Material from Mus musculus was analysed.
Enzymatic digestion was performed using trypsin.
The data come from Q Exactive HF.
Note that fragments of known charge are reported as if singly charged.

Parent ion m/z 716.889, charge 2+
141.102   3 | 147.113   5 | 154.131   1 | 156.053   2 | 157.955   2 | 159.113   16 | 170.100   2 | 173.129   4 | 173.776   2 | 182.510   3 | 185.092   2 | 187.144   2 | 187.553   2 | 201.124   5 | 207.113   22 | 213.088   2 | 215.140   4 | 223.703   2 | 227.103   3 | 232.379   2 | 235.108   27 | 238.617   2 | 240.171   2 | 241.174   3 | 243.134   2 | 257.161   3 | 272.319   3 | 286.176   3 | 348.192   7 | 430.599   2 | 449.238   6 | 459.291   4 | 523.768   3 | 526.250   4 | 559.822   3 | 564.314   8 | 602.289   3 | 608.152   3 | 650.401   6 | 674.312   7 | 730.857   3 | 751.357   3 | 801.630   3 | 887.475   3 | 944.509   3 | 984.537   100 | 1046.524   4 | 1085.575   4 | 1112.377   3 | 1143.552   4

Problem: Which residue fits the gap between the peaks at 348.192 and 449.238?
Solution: The distance between the peaks is 101.046, which fits the residue mass of threonine (T), 101.048.

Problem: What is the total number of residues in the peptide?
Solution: 13 residues.

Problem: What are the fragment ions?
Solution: y9 = 984.537, b2 = 235.108, a2 = 207.113, b3 = 348.192, b4 = 449.238, y1 = 147.113, internal PEGLE = 526.250, y4 = 459.291, internal LT = 215.140, y10 = 1085.575, y8 = 887.475, internal PE = 227.103, internal ALT = 286.176, y2-18 = 257.161, internal LE = 243.134, internal LT-28 = 187.144

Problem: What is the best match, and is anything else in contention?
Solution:
#1 YALTPEGLELAQK | very strong

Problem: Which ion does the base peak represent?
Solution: Peak at m/z 984.537, assigned y9: the last 9 residues (PEGLELAQK), charge 1+.

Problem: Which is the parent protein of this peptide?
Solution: Structure-specific endonuclease subunit MUS81 (Mus81, Q91ZJ0), residues 203 to 215.